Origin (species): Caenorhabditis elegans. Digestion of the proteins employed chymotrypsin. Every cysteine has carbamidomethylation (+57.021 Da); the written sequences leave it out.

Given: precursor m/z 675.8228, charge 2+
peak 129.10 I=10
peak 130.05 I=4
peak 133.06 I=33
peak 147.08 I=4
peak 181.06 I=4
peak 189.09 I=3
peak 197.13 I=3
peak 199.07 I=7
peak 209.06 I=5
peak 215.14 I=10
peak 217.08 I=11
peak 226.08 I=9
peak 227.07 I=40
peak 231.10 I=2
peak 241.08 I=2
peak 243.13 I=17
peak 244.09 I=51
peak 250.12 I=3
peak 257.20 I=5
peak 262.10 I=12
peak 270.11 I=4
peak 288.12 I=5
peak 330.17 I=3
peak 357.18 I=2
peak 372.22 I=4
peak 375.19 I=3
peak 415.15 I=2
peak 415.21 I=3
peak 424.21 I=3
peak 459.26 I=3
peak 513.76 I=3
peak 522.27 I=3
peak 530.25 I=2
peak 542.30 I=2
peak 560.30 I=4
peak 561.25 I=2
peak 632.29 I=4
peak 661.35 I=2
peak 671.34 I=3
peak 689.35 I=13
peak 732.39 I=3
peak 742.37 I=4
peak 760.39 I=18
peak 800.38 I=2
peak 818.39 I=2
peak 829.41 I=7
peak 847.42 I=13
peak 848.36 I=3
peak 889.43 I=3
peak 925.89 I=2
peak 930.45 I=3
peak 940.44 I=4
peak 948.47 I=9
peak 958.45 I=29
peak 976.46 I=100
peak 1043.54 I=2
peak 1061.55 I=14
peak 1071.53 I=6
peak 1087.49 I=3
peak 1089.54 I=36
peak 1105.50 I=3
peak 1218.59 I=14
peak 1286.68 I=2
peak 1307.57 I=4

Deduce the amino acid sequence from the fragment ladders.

Taking the precursor at m/z 675.8228 with its charge of 2+, we get a neutral mass of 1349.631 Da.

With water plus a proton (19.018) as the starting point, the y ladder from the C-terminus reads:
y1 133.06: +114.04 = N
y2 262.10: +129.04 = E
y3 375.19: +113.09 = L/I
Gap between the last y ion and the whole peptide (MH+): 975.45 = a gap, not read here

b series | from N-terminus | start H+ (1.007):
b2 257.20: +256.19 = a mass that would fit K + K
b3 372.22: +115.02 = D
b4 459.26: +87.04 = S
b5 560.30: +101.04 = T
b6 689.35: +129.05 = E
b7 760.39: +71.04 = A
b8 847.42: +87.03 = S
b9 976.46: +129.04 = E
b10 1089.54: +113.08 = L/I
b11 1218.59: +129.05 = E
The last b ion falls 114.04 short of MH+ minus water, which corresponds to N

So far the sequence reads {256.19}DSTEASELEN, with masses in place of the unread parts. Any L could be I.

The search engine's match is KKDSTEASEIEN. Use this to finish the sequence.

KK weighs 256.190, for the gap of 256.19.
Calculated mass 1349.631 Da; observed 1349.631 Da.

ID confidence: 99%
Ion assignments: 133.06 y1 | 262.10 y2 | 375.19 y3 | 257.20 b2 | 372.22 b3 | 459.26 b4 | 560.30 b5 | 689.35 b6 | 760.39 b7 | 847.42 b8 | 424.21 b8++ | 976.46 b9 | 1089.54 b10 | 1218.59 b11 | 244.09 y2-H2O | 357.18 y3-H2O | 542.30 b5-H2O | 671.34 b6-H2O | 742.37 b7-H2O | 829.41 b8-H2O | 415.21 b8-H2O++ | 958.45 b9-H2O | 1071.53 b10-H2O | 661.35 a6 | 732.39 a7 | 948.47 a9 | 1061.55 a10 | 189.09 int(ST) | 199.07 int(SE-H2O) | 215.14 int(EI-CO) | 217.08 int(SE) | 231.10 int(TE) | 243.13 int(EI) | 270.11 int(EAS-H2O) | 288.12 int(EAS) | 330.17 int(SEI)